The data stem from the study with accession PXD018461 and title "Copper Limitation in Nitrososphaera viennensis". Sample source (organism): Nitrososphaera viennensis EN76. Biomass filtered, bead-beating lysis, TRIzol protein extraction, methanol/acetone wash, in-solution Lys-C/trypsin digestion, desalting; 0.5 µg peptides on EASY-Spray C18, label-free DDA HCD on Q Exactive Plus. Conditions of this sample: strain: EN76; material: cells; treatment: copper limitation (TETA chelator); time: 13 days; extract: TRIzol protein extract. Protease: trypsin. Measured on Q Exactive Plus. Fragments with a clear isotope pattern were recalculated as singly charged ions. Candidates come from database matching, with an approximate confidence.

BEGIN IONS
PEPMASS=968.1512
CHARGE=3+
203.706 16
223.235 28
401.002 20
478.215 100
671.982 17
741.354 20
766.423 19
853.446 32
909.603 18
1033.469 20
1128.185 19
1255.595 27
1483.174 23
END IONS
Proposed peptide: SYKQDISLAEAASLAVEC[Carbamidomethyl]IYLVSEDK (uncertain, 60%)
Precursor neutral mass: 2901.432 Da
Marked peaks:
- y4, 478.215
- y7, 853.446
- y10, 1255.595